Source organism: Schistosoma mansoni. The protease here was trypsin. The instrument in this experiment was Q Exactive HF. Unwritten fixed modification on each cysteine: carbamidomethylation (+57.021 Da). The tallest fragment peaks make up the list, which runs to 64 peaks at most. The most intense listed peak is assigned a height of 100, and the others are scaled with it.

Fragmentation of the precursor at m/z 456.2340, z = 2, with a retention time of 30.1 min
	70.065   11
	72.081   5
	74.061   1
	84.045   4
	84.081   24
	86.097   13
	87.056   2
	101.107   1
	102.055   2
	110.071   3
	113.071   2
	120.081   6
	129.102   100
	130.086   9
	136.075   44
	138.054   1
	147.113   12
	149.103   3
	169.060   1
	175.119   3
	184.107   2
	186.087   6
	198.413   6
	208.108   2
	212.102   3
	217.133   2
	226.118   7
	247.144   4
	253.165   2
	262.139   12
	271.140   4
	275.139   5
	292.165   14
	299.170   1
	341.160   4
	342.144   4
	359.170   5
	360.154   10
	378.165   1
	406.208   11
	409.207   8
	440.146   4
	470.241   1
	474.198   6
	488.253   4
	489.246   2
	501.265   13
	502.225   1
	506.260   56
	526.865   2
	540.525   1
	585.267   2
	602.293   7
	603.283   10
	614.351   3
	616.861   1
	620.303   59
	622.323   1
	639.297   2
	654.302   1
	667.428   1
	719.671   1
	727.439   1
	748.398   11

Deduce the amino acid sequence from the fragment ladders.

In neutral form, the 2+ precursor at m/z 456.2340 has a mass of 910.453 Da.

y series, read from the C-terminus, beginning at water plus a proton (19.018):
y1 147.113: +128.095 = K
y2 262.139: +115.026 = D
y3 409.207: +147.068 = F
y4 506.260: +97.053 = P
y5 620.303: +114.043 = N
y6 748.398: +128.095 = K
Remainder from the last y ion to MH+: 163.06 = Y

b series | from N-terminus | start H+ (1.007):
b2 292.165: +291.158 = tentatively K + Y, order unknown
b3 406.208: +114.043 = N

The matched peptide is YKNPFDK, calculated mass 910.455 Da.

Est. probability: 99%
Assigned peaks:
- y(1)-H2O, 129.102
- y(5), 620.303
- y(4), 506.260
- imm. Y, 136.075
- imm. K-NH3, 84.081
- b(2), 292.165
- y(1), 147.113
- y(2), 262.139
- imm. P, 70.065
- y(6), 748.398
- b(3), 406.208
- y(5)-NH3, 603.283
- internal PFD, 360.154
- y(1)-NH3, 130.086
- y(3), 409.207
- y(5)-H2O, 602.293
- imm. F, 120.081
- internal NPFD, 474.198
- b(2)-NH3, 275.139
- internal NPF, 359.170
- y(4)-H2O, 488.253
- internal NP, 212.102
- imm. N, 87.056
- internal NP-CO, 184.107
- imm. K, 101.107